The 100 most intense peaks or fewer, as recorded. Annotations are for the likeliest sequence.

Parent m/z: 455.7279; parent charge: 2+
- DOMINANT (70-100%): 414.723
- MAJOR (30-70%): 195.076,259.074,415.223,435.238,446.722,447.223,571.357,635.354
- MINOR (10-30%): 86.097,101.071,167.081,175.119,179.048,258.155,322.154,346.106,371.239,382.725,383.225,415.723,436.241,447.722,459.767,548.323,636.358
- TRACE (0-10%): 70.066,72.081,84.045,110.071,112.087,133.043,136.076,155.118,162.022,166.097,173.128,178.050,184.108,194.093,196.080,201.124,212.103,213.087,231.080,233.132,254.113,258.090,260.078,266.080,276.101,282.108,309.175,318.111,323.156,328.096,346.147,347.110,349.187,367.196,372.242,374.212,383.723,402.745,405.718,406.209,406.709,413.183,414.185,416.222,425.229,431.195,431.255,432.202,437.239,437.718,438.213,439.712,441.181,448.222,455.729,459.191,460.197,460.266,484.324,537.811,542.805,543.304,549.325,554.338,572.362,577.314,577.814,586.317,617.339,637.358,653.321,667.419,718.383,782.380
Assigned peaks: 175.12: y1, 322.15: y2, 435.24: y3, 548.32: y4, 635.35: y5, 276.10: b2, 258.16: y2-CH4SO, 371.24: y3-CH4SO, 484.32: y4-CH4SO, 571.36: y5-CH4SO, 617.34: y5-H2O, 309.18: y5-H2O^2, 212.10: b2-CH4SO, 258.09: b2-H2O, 259.07: b2-NH3, 346.11: b3-NH3, 459.19: b4-NH3, 101.07: a1, 446.72: p-H2O^2, 455.73: p^2, 173.13: internal-SL-CO, 201.12: internal-SL, 374.21: internal-LLM(ox), 84.05: imm Q-NH3, 86.10: imm L/I, 112.09: imm R-NH3, 260.08: b2-NH3 isotope, 323.16: y2 isotope, 347.11: b3-NH3 isotope, 372.24: y3-CH4SO isotope, 436.24: y3 isotope, 447.22: p-H2O^2 isotope, 447.72: p-H2O^2 2nd isotope, 448.22: p-H2O^2 3rd isotope, 460.20: b4-NH3 isotope, 549.33: y4 isotope, 572.36: y5-CH4SO isotope, 636.36: y5 isotope, 637.36: y5 2nd isotope
First choice: QM(ox)SLLM(ox)R
Chance of being right: 0.99
Modified residues: oxidation on M2 and oxidation on M6; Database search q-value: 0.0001; Protein match: ATP synthase subunit alpha (atpA, P27179); Location: 273-279; Species: Synechocystis sp.; Precursor neutral mass: 909.441 Da; Stretches of unproven order: Q1-M2

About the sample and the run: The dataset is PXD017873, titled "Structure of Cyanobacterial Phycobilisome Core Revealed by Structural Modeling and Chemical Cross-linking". The sample was taken from Synechocystis sp. PCC 6803 substr. GT-S. Recorded for this sample: treatment: BS3 chemical cross-linking. The protease used was trypsin. Instrument | Q Exactive HF.